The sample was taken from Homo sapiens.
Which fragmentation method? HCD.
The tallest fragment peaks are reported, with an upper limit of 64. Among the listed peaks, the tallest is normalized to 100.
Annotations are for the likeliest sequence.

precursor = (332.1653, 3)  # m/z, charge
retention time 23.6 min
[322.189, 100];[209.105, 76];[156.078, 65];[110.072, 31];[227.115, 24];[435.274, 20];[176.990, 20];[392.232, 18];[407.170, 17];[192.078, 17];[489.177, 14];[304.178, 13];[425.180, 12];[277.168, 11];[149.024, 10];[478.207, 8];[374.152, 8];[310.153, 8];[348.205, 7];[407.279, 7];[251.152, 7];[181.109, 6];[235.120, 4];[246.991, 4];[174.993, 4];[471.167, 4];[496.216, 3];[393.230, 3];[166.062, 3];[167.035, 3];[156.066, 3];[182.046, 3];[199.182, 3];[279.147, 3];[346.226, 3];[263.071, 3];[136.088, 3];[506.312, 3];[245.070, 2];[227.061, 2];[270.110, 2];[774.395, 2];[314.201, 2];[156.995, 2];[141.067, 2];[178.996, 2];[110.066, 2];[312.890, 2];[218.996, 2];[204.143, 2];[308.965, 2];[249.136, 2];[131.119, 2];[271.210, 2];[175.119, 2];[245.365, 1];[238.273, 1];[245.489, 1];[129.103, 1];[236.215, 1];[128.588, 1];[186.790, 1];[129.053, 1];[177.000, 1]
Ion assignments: 156.078 = y1 +H, 227.115 = y2 +A, 374.152 = y3 +M(+15.99), 489.177 = y4 +D, 209.105 = b2 +AH, 322.189 = b3 +L, 435.274 = b4 +L, 506.312 = b5 +A, 310.153 = y3-CH4SO, 425.180 = y4-CH4SO, 471.167 = y4-H2O, 496.216 = y5-CH4SO, 304.178 = b3-H2O, 181.109 = a2, 407.279 = a4, 251.152 = int HL, 263.071 = int DM(+15.99), 110.072 = Imm-H
Call: AHLLADM(+15.99)AH [99%]
Mods: oxidation on M7
Chemical formula: C42H67N13O13S
Monoisotopic mass: 993.4702 Da
Error: +3.9 ppm
From protein: Serine hydroxymethyltransferase, mitochondrial (SHMT2, P34897)
Species: Homo sapiens
Order not shown by the fragments: A1-H2